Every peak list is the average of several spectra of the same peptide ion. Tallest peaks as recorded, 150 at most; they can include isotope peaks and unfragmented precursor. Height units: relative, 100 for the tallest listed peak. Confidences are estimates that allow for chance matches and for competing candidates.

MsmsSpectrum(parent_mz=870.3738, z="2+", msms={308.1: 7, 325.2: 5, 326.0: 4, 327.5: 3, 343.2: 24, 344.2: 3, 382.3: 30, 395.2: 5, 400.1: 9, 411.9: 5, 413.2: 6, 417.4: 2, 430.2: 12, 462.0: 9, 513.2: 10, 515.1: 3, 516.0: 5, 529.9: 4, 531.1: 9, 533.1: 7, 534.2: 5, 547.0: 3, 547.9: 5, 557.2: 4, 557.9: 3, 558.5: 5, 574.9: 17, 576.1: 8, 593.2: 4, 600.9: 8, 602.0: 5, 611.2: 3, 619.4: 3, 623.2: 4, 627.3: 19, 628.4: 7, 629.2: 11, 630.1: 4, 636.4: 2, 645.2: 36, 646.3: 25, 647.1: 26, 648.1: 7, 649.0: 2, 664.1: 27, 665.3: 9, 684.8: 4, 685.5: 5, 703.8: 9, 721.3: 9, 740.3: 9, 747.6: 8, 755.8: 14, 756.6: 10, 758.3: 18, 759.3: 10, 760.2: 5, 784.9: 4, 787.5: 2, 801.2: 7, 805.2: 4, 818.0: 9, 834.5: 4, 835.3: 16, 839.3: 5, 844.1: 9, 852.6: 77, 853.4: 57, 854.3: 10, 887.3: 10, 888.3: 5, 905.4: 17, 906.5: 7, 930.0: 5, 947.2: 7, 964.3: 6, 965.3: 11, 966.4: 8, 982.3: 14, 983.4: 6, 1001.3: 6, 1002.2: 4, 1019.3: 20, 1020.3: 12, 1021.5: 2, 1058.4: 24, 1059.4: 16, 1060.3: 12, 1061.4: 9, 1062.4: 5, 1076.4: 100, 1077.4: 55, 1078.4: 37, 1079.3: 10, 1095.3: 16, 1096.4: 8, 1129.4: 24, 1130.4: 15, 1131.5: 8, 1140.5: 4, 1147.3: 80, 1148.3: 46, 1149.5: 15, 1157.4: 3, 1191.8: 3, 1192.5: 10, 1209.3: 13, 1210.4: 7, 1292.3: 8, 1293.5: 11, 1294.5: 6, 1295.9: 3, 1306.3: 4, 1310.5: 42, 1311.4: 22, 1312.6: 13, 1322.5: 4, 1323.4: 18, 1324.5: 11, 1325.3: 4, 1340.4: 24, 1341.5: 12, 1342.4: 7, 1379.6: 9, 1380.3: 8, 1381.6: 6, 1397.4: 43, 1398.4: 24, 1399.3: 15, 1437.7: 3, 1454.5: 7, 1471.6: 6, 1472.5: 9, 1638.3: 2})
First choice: NDLSYAGNFLNMM(ox)FS (0.98)
Mods: oxidation on M13
Chemical formula: C76H110N18O25S2
Calculated monoisotopic mass: 1738.7331 Da
Intensity explained: 58%
Bonds covered: 10 of 14
Protein: Citrate synthase (gltA, P0ABH7)
Organism: Escherichia coli
Order not fixed by the main ion series: N1-L3, M13-S15
What each peak is:
mz,ion
400.1,y3 +M(ox)FS
531.1,y4 +M
645.2,y5 +N
758.3,y6 +L
905.4,y7 +F
1019.3,y8 +N
1076.4,y9 +G
1147.3,y10 +A
1310.5,y11 +Y
1397.4,y12 +S
343.2,b3 +NDL
430.2,b4 +S
593.2,b5 +Y
664.1,b6 +A
721.3,b7 +G
835.3,b8 +N
982.3,b9 +F
1095.3,b10 +L
1340.4,b12 +NM
513.2,y4-H2O
740.3,y6-H2O
887.3,y7-H2O
1001.3,y8-H2O
1058.4,y9-H2O
1129.4,y10-H2O
1293.5,y11-NH3
1379.6,y12-H2O
325.2,b3-H2O
413.2,b4-NH3
647.1,b6-NH3
964.3,b9-H2O
965.3,b9-NH3
1192.5,b11-NH3
1322.5,b12-H2O
1323.4,b12-NH3
648.1,b6-NH3 iso1
759.3,y6 iso1
906.5,y7 iso1
966.4,b9-NH3 iso1
983.4,b9 iso1
1002.2,y8-H2O iso1
1020.3,y8 iso1
1059.4,y9-H2O iso1
1077.4,y9 iso1
1096.4,b10 iso1
1130.4,y10-H2O iso1
1148.3,y10 iso1
1294.5,y11-NH3 iso1
1311.4,y11 iso1
1324.5,b12-NH3 iso1
1341.5,b12 iso1
1398.4,y12 iso1

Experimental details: This sample is of Escherichia coli origin. For these spectra the fragmentation method was CID. Fragment m/z values are accurate only to about 0.5.